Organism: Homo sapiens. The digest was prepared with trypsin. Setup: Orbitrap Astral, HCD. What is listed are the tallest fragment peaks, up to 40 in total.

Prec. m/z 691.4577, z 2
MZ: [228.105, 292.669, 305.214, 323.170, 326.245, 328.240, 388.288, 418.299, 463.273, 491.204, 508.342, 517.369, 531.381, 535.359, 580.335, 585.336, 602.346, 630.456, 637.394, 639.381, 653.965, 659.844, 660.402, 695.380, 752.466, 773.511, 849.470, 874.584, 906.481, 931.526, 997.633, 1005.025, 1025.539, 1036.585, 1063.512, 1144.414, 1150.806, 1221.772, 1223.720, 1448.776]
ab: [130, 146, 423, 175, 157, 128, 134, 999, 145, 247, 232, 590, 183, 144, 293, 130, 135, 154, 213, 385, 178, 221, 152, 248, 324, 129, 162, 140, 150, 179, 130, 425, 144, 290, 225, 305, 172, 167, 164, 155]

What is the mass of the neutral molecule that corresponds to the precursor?
Subtract 1.00728 from the m/z and multiply the result by 2: 1380.901 Da.

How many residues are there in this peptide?
It has 7 residues.

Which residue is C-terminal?
K (lysine).

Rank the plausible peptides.
- (+304.21)-LVLLMGK(+304.21): 95%

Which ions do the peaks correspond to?
y2 = 508.34, y3 = 639.38, y4 = 752.47, b1 = 418.30, b2 = 517.37, b3 = 630.46, b5 = 874.58, int. VLL = 326.25, cleaved tag = 305.21

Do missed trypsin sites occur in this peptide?
None were missed.

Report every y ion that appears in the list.
y2, y3 and y4.

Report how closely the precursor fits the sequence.
Since the calculated m/z is 691.4585, the error works out to -1.1 ppm.

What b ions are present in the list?
b1, b2, b3 and b5.